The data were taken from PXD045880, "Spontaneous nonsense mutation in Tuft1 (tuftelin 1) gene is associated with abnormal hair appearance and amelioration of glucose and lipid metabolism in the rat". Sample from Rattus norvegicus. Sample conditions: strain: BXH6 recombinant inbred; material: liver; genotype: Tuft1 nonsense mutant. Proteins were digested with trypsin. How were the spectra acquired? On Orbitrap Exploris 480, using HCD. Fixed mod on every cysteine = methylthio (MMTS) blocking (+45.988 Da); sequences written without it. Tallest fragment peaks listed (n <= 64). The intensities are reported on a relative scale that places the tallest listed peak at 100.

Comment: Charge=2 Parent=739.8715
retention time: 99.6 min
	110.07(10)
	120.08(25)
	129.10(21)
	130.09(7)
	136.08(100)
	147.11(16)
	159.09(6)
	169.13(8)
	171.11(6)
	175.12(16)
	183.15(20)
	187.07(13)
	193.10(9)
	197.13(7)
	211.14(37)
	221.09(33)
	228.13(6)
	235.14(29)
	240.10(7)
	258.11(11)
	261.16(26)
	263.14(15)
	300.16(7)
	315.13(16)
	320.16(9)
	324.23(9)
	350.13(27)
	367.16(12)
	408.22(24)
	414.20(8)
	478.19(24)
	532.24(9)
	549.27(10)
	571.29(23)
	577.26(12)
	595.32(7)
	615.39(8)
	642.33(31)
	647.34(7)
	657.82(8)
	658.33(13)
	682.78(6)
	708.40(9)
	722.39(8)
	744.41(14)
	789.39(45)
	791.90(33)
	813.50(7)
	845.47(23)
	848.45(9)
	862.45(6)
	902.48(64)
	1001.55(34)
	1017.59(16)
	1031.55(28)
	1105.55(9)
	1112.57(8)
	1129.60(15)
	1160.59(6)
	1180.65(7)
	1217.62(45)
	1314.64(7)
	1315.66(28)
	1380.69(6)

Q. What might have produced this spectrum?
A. YGEQVLFAYFNK
Confidence: 0.99
Other possibilities: -

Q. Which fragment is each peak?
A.
ion	m/z
imm F	120.08
y1-H2O	129.10
y1-NH3	130.09
imm Y	136.08
y1	147.11
GE internal	187.07
a2	193.10
b2	221.09
QV internal	228.13
EQ-H2O internal	240.10
EQ internal	258.11
y2	261.16
GEQ internal	315.13
b3	350.13
y3	408.22
GEQV internal	414.20
b4	478.19
a5	549.27
y4	571.29
b5	577.26
y5	642.33
y6	789.39
y7	902.48
y8	1001.55
y9-NH3	1112.57
y9	1129.60

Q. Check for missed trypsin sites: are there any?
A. It has none.

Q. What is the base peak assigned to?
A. The peak at m/z 136.08 belongs to imm Y, i.e. the immonium ion of tyrosine.

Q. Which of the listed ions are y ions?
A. y1, y2, y3, y4, y5, y6, y7, y8 and y9.